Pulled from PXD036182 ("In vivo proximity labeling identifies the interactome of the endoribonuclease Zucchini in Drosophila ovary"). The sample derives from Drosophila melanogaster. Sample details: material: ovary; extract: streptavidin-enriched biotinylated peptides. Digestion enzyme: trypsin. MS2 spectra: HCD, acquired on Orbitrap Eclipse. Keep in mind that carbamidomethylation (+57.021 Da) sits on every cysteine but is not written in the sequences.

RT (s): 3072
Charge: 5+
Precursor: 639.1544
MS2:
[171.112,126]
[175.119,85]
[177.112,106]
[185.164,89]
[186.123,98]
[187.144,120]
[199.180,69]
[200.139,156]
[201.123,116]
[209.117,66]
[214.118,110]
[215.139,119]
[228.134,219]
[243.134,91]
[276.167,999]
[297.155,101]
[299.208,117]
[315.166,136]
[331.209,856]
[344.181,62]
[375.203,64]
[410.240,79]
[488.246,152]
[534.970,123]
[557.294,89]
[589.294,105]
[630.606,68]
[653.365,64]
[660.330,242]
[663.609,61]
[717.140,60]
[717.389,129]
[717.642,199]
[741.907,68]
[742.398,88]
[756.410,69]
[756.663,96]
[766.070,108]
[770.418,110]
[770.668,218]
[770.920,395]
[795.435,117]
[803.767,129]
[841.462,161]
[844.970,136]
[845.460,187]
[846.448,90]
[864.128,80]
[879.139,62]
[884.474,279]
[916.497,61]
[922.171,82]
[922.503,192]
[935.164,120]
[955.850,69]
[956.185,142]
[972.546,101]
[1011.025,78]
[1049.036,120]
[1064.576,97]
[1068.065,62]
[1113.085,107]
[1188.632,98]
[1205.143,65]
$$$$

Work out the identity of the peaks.
175.119: y1
276.167: y2
488.246: y4
589.294: y5
660.330: y6
557.294: y14^3+
1049.036: y18^2+
1113.085: y19^2+
742.398: y19^3+
766.070: y20^3+
1205.143: y21^2+
803.767: y21^3+
841.462: y22^3+
884.474: y23^3+
922.171: y24^3+
955.850: y25^3+
171.112: b2
228.134: b3
770.418: y7-H2O
410.240: b5-H2O
200.139: a3
186.123: GK internal
187.144: TL-CO internal
201.123: VT internal
214.118: GGV internal
215.139: TL internal
243.134: LE internal
297.155: KEG-H2O internal
315.166: KEG internal
344.181: TLE internal
922.503: y24^3+ 13C
956.185: y25^3+ 13C

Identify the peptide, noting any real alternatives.
1) IGGVTLEILAKEGLQRYQLTYGKATPDTR: 99%

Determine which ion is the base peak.
The peak at m/z 276.167 is assigned to y2, which represents the last 2 residues (TR), charge 1+.

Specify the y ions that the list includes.
y1, y2, y4, y5, y6, y14, y18, y19, y20, y21, y22, y23, y24 and y25.